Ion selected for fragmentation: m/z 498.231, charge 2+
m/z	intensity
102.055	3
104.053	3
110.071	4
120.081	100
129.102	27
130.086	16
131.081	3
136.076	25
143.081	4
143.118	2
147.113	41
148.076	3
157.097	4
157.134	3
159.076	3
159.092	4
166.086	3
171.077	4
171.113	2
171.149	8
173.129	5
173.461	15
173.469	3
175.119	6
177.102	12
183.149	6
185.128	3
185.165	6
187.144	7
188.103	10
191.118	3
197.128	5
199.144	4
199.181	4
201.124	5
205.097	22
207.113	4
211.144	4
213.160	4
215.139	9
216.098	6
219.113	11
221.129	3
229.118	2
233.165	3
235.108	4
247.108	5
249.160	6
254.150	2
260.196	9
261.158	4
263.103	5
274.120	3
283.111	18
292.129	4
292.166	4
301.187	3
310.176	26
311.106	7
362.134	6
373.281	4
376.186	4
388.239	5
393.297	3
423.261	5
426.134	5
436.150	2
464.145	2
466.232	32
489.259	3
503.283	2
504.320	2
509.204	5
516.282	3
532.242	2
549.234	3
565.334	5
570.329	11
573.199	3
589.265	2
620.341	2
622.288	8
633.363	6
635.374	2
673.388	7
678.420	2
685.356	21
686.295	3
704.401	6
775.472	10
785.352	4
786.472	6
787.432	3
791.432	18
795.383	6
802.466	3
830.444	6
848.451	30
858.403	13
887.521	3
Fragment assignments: y1 +K at 147.113, y2 +Y at 310.176, y3 +L at 423.261, y4 +F at 570.329, y5 +D at 685.356, b2 +M(+15.99)Y at 311.106, b3 +D at 426.134, b4 +F at 573.199, y1-H2O at 129.102, y1-NH3 at 130.086, y2-H2O at 292.166, b2-CH4SO at 247.108, b3-CH4SO at 362.134, b4-CH4SO at 509.204, b5-CH4SO at 622.288, b6-CH4SO at 785.352, a2 at 283.111, parent-CH4SO²⁺ at 466.232, int DFL at 376.186, imm. M at 104.053, imm. F at 120.081, imm. Y at 136.076
Best match: M(+15.99)YDFLYK, very high, 99%
PTMs: oxidation on M1
Chemical formula: C48H66N8O13S
Monoisotopic mass: 994.4470 Da
Bond coverage: 5 of 6
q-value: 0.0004
Observed mass: 994.447 Da

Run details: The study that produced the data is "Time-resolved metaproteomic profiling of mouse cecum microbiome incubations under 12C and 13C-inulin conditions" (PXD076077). Proteins were cut into peptides with trypsin. The peptide ions were fragmented by HCD; the mass spectrometer was Orbitrap Fusion.